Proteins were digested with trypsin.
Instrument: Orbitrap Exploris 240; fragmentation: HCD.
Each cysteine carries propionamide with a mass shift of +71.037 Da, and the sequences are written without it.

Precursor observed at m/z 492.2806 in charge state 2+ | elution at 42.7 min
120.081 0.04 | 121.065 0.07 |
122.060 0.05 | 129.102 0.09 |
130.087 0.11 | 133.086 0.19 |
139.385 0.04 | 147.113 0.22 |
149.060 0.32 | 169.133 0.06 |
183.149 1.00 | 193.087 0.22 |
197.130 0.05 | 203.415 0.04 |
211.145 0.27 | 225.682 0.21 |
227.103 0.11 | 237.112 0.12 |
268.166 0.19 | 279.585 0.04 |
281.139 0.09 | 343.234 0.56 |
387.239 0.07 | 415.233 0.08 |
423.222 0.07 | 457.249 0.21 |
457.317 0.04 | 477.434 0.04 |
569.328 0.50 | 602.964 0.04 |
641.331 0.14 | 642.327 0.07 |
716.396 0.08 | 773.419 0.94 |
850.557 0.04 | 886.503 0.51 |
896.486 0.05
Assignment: PLGFPEPVK [0.99]
Chemical formula: C48H74N10O12
Error: -2.2 ppm
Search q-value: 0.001
Order not fixed by the main ion series: P5-E6, P7-V8
Fragment ions: 120.081 imm(F), 129.102 y1-18, 130.087 y1-17, 147.113 y1, 169.133 int. PV-28, 183.149 a2, 197.130 int. PV, 211.145 b2, 227.103 int. PE, 268.166 b3, 343.234 y3, 387.239 a4, 415.233 b4, 423.222 int. PEPV, 569.328 y5, 641.331 b6, 716.396 y6, 773.419 y7, 886.503 y8